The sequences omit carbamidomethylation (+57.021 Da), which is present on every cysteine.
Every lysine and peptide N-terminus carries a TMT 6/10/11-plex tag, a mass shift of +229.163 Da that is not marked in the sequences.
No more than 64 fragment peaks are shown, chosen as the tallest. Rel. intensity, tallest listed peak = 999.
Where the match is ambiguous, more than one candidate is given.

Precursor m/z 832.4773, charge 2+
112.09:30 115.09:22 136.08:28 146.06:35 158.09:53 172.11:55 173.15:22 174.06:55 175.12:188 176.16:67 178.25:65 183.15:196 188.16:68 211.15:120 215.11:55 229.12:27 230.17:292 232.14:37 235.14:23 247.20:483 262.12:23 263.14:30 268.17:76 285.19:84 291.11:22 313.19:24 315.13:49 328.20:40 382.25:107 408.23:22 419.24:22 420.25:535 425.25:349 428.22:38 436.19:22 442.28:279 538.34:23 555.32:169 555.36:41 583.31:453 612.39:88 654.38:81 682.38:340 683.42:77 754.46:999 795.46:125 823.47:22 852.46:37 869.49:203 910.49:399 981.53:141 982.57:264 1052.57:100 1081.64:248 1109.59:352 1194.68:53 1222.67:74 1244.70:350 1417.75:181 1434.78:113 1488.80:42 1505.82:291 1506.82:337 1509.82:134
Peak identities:
m/z 175.12: y1
m/z 232.14: y2
m/z 442.28: y4
m/z 555.36: y5
m/z 612.39: y6
m/z 683.42: y7
m/z 754.46: y8
m/z 869.49: y9
m/z 982.57: y10
m/z 1081.64: y11
m/z 1244.70: y12
m/z 420.25: b1
m/z 583.31: b2
m/z 682.38: b3
m/z 795.46: b4
m/z 910.49: b5
m/z 981.53: b6
m/z 1052.57: b7
m/z 1109.59: b8
m/z 1222.67: b9
m/z 158.09: y1-NH3
m/z 215.11: y2-NH3
m/z 328.20: y3-NH3
m/z 425.25: y4-NH3
m/z 538.34: y5-NH3
m/z 852.46: y9-NH3
m/z 555.32: a2
m/z 654.38: a3
m/z 1194.68: a9
m/z 823.47: parent-H2O 2+
m/z 183.15: int(LP-CO)
m/z 211.15: int(LP)
m/z 229.12: int(ID)
m/z 235.14: int(YV-CO)
m/z 263.14: int(YV)
m/z 268.17: int(GLP)
m/z 313.19: int(AAGL)
m/z 315.13: int(DAAG)
m/z 112.09: imm(R-NH3)
m/z 136.08: imm(Y)
m/z 230.17: intact tag
Proposed peptide: W[Trp->Kynurenin]YVIDAAGLPLGR [90%]
Mods: oxidation to kynurenine on W1 | Calculated monoisotopic mass: 1662.9296 Da | Error: +6.3 ppm | Cleavages seen: 11 of 12 | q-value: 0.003 | Protein match: Large ribosomal subunit protein uL13 (rplM, B8FW04) | Residues: 15-27 | Neutral mass: 1662.940 Da | Residues whose order the peaks leave open: P10-L11

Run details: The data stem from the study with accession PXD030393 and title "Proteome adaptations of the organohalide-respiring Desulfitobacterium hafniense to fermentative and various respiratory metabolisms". The sample originates from Desulfitobacterium hafniense DCB-2. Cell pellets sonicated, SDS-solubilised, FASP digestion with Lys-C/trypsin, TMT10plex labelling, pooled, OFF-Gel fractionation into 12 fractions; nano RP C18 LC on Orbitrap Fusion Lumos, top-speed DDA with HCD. The digest was prepared with trypsin. Spectra were acquired by HCD fragmentation; the instrument was Orbitrap Fusion Lumos.